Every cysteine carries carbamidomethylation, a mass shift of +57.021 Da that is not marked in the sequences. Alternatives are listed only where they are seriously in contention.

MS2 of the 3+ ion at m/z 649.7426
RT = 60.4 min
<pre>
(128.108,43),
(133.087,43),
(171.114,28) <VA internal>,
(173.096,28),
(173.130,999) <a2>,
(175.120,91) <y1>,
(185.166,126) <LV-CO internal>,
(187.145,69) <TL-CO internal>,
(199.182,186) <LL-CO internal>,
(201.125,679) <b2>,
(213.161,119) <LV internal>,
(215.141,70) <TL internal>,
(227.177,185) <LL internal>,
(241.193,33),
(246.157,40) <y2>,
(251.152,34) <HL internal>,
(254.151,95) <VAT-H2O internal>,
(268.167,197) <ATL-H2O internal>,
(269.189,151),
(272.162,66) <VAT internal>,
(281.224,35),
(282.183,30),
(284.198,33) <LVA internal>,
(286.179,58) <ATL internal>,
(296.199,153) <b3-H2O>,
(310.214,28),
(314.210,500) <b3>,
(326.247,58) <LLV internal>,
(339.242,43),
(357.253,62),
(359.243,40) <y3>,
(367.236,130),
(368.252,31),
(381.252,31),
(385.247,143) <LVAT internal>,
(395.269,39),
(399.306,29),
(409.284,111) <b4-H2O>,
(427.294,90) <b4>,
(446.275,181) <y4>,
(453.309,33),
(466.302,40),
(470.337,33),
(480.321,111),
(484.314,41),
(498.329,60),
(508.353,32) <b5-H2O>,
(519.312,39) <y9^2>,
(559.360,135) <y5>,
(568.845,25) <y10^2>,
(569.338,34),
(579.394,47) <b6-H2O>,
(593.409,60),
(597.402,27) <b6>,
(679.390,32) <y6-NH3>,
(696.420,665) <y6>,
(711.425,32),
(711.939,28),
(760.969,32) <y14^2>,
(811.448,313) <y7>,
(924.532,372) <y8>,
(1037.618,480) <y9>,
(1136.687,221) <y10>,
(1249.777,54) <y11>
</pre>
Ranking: {"SLLLVATLVLLDHLSLAR": 0.99}
Mods: none | Molecular formula: C90H159N23O24 | Intensity explained: 85% | Bonds covered: 15 of 17 | Order taken from the database: S1-L2, V5-A6

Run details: Species sampled: Homo sapiens. The protein sample was treated with trypsin for digestion. Fragmentation mode: HCD.